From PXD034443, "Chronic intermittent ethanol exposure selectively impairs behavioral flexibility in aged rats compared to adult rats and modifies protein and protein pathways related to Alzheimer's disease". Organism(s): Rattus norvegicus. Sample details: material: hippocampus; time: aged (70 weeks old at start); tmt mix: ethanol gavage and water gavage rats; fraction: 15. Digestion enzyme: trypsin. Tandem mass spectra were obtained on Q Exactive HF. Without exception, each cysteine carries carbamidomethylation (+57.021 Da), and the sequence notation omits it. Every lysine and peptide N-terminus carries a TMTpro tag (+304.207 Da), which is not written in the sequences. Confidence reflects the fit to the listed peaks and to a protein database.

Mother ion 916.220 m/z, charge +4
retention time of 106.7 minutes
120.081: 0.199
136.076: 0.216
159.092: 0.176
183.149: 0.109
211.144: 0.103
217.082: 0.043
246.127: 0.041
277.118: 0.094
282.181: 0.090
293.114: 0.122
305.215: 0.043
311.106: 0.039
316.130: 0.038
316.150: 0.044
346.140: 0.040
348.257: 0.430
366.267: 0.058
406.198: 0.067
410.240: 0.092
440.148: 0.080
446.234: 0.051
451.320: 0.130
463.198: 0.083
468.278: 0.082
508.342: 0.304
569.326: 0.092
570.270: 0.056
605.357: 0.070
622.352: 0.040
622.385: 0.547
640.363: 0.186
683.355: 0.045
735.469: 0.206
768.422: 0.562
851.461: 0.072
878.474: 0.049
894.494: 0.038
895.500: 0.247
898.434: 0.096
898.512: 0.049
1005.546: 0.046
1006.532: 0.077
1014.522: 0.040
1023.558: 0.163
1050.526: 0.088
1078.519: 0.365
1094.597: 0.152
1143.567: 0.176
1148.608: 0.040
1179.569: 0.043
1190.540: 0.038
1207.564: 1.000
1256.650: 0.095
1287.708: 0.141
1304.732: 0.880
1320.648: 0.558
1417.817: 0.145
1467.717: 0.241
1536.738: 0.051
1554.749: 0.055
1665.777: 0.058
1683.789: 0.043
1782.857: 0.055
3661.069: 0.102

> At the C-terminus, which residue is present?
K = lysine.

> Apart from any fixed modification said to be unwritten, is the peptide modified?
Yes. Modification(s): oxidation on M5.

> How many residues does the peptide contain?
The peptide has 25 residues.

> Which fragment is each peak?
451.32 is y1; 508.34 is y2; 622.39 is y3; 735.47 is y4; 895.50 is y5; 1023.56 is y6; 1094.60 is y7; 1304.73 is y9; 1417.82 is y10; 468.28 is b1; 569.33 is b2; 640.36 is b3; 768.42 is b4; 1078.52 is b6; 1207.56 is b7; 1320.65 is b8; 1467.72 is b9; 1554.75 is b10; 1683.79 is b11; 1782.86 is b12; 605.36 is y3-17; 878.47 is y5-17; 1006.53 is y6-17; 1287.71 is y9-17; 622.35 is b3-18; 851.46 is b5-64; 898.43 is b5-17; 1014.52 is b6-64; 1143.57 is b7-64; 1190.54 is b7-17; 1256.65 is b8-64; 1536.74 is b10-18; 1665.78 is b11-18; 1050.53 is a6; 1179.57 is a7; 183.15 is int(LP-28); 211.14 is int(LP); 217.08 is int(SE); 277.12 is int(FE); 282.18 is int(PLA); 293.11 is int(YE); 311.11 is int(M(+15.99)Y); 316.13 is int(EW); 316.15 is int(SEV); 406.20 is int(YEL); 410.24 is int(PLAQ); 440.15 is int(M(+15.99)YE); 463.20 is int(FEW); 570.27 is int(PLAQC); 683.36 is int(PLAQCI); 120.08 is immonium F; 136.08 is immonium Y; 159.09 is immonium W; 305.22 is whole tag

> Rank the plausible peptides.
YTAQM(+15.99)YELFSEVFEWLPLAQCINGK, 99%